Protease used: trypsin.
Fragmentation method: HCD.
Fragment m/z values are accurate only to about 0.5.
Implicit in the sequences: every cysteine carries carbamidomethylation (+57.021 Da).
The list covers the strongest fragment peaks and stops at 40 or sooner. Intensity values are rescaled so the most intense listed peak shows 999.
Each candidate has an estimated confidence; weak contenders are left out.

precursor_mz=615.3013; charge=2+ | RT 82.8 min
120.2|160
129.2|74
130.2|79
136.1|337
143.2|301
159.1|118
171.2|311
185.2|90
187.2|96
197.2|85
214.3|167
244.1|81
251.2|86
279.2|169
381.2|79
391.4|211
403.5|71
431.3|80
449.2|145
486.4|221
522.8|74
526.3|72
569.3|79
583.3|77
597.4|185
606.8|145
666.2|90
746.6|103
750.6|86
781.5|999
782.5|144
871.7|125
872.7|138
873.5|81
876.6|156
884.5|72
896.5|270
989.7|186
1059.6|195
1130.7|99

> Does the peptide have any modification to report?
No, there is none to report.

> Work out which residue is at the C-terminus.
The residue is arginine (R).

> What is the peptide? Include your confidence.
VAYDPTGFFGR
Probability correct: 99%

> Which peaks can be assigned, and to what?
immonium F (120.2), immonium Y (136.1), a2+ (143.2), b2+ (171.2), y2-H2O+ (214.3), y7++ (391.4), b4-H2O+ (431.3), b4+ (449.2), y4+ (526.3), y5+ (583.3), y7+ (781.5), y7+ iso1 (782.5), y8+ (896.5), y9+ (1059.6), y10+ (1130.7)

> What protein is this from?
Uncharacterized protein (DR_1116, Q9RVB3), residues 131 to 141.

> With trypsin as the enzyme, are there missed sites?
None.

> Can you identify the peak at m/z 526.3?
The ion y4+ accounts for m/z 526.3: the last 4 residues (FFGR), charge 1+.

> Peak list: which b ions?
b2 and b4.